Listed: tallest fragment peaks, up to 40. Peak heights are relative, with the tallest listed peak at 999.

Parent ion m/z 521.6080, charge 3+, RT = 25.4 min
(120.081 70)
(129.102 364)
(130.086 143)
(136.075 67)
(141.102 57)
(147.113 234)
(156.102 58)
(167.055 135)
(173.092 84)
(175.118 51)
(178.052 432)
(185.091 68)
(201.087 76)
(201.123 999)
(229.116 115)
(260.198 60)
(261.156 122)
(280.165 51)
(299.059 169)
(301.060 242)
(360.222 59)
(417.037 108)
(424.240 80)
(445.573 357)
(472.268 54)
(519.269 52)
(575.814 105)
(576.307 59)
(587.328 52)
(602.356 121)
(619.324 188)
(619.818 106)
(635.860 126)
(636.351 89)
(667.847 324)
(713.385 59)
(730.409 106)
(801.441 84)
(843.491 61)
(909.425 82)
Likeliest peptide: DIPSLKDM[Oxidation]TNTAIK
Certainty: 0.99
Competing matches: none close
Formula: C66H115N17O24S
Bond coverage: 7 of 13
Protein: Alkaline phosphatase 3 (phoB, P19405)
Location: 248-261
Species: Bacillus subtilis
Observed mass: 1561.802 Da
Order not fixed by the main ion series: D1-I2, D7-A12
What each peak is: 201.12 a2, 129.10 y1-H2O, 445.57 y12+++, 667.85 y12++, 147.11 y1, 619.32 y11++, 130.09 y1-NH3, 229.12 b2, 730.41 y7-CH4SO, 575.81 y10++, 909.43 y8, 260.20 y2, 519.27 y9++, 587.33 y11-CH4SO++

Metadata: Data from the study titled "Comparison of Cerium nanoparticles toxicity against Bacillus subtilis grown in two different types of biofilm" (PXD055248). The sample originates from Bacillus subtilis. The study compares the proteome of Bacillus subtilis grown in two biofilm modes, pellicle biofilm and swarming, and the bacterial response to cerium oxide and SiO2 nanoparticles at high and low concentrations in each mode. Shotgun proteomics was used to find differences linked to growth mode, such as sporulation, and to nanoparticle exposure, such as iron homeostasis. Experimental condition: strain: NCIB3610. The peptides come from proteins digested with trypsin. Source instrument: Q Exactive.